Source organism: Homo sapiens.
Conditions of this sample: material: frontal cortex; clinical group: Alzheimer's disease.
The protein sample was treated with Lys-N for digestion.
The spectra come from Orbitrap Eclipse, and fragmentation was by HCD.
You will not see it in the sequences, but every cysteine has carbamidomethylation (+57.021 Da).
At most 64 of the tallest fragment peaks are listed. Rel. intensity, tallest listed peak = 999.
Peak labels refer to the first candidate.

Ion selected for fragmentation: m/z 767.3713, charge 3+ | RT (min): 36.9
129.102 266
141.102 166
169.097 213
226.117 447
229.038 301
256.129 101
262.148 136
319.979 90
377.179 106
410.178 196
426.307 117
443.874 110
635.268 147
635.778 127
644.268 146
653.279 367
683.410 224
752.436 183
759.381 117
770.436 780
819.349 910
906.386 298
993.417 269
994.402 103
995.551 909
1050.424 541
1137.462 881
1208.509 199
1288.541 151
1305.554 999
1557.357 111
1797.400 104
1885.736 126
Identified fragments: y2 +RS at 262.148, y3 +D at 377.179, y5 +EE at 635.268, y7 +PS at 819.349, y7++ at 410.178, y8 +S at 906.386, y9 +S at 993.417, y10 +G at 1050.424, y11 +S at 1137.462, y12 +A at 1208.509, y13 +P at 1305.554, y13++ at 653.279, b4 at 426.307, b7 +GAE at 683.410, b8 +S at 770.436, b10 +PQ at 995.551, y13-NH3 at 1288.541, y13-H2O++ at 644.268, b8-H2O at 752.436, int PA-CO at 141.102, int PA at 169.097, int PQ at 226.117, int PAS at 256.129
Assignment: KLIAGAESPQPASGSSPSEEDRS (confidence 99%)
Chemical formula: C94H154N28O39; Calculated monoisotopic mass: 2299.0928 Da; Mass error: -0.3 ppm; Intensity explained: 85%; Bond coverage: 13 of 22; Source protein: Protein kinase C epsilon type (PRKCE, Q02156); Protein's organism: Homo sapiens